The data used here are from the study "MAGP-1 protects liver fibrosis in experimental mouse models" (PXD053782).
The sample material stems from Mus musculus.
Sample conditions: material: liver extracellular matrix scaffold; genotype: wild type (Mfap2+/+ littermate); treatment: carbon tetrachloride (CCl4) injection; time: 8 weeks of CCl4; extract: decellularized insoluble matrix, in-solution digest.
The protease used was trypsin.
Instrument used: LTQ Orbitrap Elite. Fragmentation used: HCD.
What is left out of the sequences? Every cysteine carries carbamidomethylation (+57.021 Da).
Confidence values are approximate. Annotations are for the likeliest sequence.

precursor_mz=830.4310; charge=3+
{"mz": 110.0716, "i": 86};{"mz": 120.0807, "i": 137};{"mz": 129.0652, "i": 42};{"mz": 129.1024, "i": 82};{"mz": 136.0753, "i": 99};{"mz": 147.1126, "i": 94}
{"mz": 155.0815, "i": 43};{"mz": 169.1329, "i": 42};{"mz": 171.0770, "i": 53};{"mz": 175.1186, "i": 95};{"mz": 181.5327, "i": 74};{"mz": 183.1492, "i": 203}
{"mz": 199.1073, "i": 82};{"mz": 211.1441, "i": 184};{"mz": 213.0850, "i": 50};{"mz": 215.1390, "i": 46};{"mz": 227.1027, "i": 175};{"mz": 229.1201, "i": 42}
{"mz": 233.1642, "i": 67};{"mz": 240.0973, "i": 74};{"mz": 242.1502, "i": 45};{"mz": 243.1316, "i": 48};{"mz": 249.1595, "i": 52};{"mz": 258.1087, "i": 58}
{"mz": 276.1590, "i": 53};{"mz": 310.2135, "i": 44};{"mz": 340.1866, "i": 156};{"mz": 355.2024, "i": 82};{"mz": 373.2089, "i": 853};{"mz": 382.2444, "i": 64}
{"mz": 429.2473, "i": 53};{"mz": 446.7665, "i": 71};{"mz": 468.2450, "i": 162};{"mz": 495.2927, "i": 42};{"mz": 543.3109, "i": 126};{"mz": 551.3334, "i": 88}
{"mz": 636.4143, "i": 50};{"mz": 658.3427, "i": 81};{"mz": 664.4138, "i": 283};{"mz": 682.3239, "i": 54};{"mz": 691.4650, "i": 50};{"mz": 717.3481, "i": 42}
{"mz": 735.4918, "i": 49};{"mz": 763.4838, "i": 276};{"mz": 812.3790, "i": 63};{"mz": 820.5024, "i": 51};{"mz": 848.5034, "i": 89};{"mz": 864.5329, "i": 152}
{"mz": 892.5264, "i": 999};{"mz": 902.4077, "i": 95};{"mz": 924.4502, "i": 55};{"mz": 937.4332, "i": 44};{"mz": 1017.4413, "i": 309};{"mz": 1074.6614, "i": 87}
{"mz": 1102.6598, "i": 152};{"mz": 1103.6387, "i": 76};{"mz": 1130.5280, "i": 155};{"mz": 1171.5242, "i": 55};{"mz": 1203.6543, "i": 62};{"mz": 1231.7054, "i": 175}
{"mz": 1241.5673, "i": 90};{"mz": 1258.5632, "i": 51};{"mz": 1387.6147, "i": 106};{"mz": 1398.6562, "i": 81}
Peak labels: 147.1126 [y1 +K], 276.1590 [y2 +E], 373.2089 [y3 +P], 543.3109 [y5 +GL], 658.3427 [y6 +D], 902.4077 [y8 +DE], 1017.4413 [y9 +D], 1130.5280 [y10 +L], 1258.5632 [y11 +Q], 1387.6147 [y12 +E], 199.1073 [b2 +TP], 551.3334 [b5 +RPV], 664.4138 [b6 +I], 763.4838 [b7 +V], 382.2444 [b7++], 892.5264 [b8 +E], 446.7665 [b8++], 495.2927 [b9++ +P], 1102.6598 [b10 +L], 1231.7054 [b11 +E], 129.1024 [y1-H2O], 1241.5673 [y11-NH3], 735.4918 [a7], 864.5329 [a8], 1074.6614 [a10], 183.1492 [PL-CO internal], 211.1441 [PL internal], 215.1390 [LE-CO internal], 227.1027 [EP internal], 229.1201 [VE internal], 240.0973 [EQ-H2O internal], 242.1502 [QL internal], 243.1316 [LE internal], 258.1087 [EQ internal], 310.2135 [PVI internal], 340.1866 [EPL internal], 468.2450 [PLEQ internal]
Peptide: TPRPVIVEPLEQLDDEDGLPEK (prob. 0.99)
Modifications: none; Molecular formula: C109H177N27O39; Theoretical neutral mass: 2488.2697 Da; Mass error: +0.6 ppm; Species: Mus musculus; Observed mass: 2488.271 Da; Residues the ladder does not order: T1-P2, R3-V5, D15-E16, G18-L19